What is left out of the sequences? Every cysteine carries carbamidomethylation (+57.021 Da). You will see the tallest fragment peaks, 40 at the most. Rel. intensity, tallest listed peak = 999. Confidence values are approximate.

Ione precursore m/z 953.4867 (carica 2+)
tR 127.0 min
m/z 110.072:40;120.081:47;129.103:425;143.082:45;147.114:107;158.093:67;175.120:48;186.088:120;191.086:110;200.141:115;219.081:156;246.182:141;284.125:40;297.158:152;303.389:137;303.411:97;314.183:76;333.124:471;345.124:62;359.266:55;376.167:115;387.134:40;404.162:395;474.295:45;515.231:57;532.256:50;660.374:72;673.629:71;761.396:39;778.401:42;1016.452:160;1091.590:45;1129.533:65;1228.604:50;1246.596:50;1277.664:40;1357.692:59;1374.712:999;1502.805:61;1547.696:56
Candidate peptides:
1) SMNAKPGEFNGLWDIVK: very high
Modified residues: none
Calculated mass: 1904.9455 Da
Share of listed intensity explained: 80%
Bonds covered: 11 of 16
Protein match: BcDNA.GH02431 (Dic1, Q9Y166)
Location: 221-237
Measured neutral mass: 1904.959 Da
Residues whose order the peaks leave open: S1-M2, G7-E8, F9-L12
Fragment ions:
120.081  imm. F
129.103  y1-H2O
147.114  y1
158.093  internal NA-CO
186.088  internal NA
191.086  a2
200.141  internal AK
219.081  b2
246.182  y2
284.125  internal PGE
314.183  internal NAK
333.124  b3
359.266  y3
376.167  a4
387.134  b4-NH3
404.162  b4
474.295  y4
515.231  b5-NH3
532.256  b5
660.374  y5
1091.590  y9
1246.596  b12
1277.664  y11
1357.692  y12-NH3
1374.712  y12
1502.805  y13
1547.696  b14

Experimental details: The sample material stems from Drosophila melanogaster. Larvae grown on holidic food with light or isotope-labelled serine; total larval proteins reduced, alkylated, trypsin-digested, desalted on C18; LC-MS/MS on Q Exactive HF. Proteins were subjected to digestion with trypsin. Fragmentation technique: HCD.